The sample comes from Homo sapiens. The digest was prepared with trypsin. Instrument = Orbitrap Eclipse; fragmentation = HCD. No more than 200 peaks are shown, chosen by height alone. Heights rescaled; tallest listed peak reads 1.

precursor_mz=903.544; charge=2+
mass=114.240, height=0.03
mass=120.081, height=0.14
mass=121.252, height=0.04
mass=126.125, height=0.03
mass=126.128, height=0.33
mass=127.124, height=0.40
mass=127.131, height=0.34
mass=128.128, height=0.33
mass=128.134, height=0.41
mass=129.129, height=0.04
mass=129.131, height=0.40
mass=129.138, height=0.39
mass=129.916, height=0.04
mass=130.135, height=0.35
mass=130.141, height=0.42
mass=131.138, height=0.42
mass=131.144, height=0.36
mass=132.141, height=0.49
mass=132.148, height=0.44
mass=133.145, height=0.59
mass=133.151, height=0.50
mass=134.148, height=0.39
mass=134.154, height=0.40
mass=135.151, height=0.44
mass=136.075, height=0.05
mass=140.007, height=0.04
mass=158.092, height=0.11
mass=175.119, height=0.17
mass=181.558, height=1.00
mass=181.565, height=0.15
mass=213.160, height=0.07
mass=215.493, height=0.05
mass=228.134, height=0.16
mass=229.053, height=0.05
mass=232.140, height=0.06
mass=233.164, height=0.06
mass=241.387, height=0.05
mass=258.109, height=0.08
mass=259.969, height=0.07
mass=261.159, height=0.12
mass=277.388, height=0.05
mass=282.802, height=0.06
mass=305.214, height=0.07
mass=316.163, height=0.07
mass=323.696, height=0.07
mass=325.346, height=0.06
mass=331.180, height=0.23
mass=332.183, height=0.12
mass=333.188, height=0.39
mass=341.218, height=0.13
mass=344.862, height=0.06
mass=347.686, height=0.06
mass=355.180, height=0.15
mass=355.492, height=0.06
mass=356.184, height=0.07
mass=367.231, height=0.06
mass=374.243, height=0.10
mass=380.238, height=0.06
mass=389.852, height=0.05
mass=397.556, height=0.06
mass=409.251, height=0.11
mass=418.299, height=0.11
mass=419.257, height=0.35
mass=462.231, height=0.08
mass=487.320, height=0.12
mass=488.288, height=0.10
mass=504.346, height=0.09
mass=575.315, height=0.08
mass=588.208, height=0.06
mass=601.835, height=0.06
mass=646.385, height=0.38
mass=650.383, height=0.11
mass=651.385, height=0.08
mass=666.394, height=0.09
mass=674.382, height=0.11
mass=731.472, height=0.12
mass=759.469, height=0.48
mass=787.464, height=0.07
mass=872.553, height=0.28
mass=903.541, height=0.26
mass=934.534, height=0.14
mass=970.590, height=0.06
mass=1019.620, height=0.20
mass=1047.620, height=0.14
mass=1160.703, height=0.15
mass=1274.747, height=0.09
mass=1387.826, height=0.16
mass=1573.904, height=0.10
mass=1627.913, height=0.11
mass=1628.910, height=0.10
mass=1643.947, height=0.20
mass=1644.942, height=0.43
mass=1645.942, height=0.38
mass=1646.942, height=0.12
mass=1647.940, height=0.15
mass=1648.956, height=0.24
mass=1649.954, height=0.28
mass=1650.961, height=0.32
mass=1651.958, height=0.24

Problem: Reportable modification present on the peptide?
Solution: Yes, it is modified: a TMTpro tag on the N-terminus.

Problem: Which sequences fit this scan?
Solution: [+304.2071]-NLNLIFIVLETGR
Est. probability: 0.99
Other contenders: none in contention

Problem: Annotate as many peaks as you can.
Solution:
  175.119 y1
  232.140 y2
  333.188 y3
  462.231 y4
  575.315 y5
  674.382 y6
  787.464 y7
  934.534 y8
  1047.620 y9
  1160.703 y10
  1274.747 y11
  1387.826 y12
  419.257 b1
  646.385 b3
  759.469 b4
  872.553 b5
  1019.620 b6
  158.092 y1-NH3
  316.163 y3-NH3
  504.346 a2
  731.472 a4
  903.541 parent++
  341.218 internal LNL
  374.243 internal LIF
  488.288 internal NLIF
  120.081 imm. F
  305.214 whole tag
  126.125 reporter
  126.128 reporter
  127.124 reporter
  127.131 reporter
  128.128 reporter
  128.134 reporter
  129.129 reporter
  129.131 reporter
  129.138 reporter
  130.135 reporter
  130.141 reporter
  131.138 reporter
  131.144 reporter
  132.141 reporter
  132.148 reporter
  133.145 reporter
  133.151 reporter
  134.148 reporter
  134.154 reporter
  135.151 reporter

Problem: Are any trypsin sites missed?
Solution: No missed sites.

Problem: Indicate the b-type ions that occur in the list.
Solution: b1, b3, b4, b5 and b6.

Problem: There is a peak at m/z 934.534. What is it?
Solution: The peak at m/z 934.534 is assigned to y8, which represents the last 8 residues (FIVLETGR), charge 1+.

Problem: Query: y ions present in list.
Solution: y1, y2, y3, y4, y5, y6, y7, y8, y9, y10, y11 and y12.